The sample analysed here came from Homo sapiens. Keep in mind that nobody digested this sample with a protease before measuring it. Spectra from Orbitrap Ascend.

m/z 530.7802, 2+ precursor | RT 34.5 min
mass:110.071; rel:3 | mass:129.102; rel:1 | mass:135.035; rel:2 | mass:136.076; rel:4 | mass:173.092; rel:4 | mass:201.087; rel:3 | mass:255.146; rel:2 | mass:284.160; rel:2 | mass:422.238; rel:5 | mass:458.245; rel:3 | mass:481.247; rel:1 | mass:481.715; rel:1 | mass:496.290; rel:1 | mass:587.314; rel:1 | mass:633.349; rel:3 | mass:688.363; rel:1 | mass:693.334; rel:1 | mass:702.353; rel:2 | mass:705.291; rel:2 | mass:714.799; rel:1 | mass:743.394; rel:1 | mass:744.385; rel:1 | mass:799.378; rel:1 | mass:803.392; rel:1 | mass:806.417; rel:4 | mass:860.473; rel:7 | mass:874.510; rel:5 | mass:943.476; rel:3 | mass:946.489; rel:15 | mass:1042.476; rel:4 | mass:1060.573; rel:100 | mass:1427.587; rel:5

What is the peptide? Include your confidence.
AEVQHQLHV
Estimated probability: 0.99

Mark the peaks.
860.47 (y7), 806.42 (b7), 173.09 (a2), 633.35 (y5), 943.48 (b8), 201.09 (b2), 110.07 (H immonium), 255.15 (y2), 693.33 (b6), 496.29 (y4), 744.39 (y6-17)

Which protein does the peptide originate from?
Enhancer of mRNA-decapping protein 4 (EDC4, Q6P2E9), residues 1198 to 1206.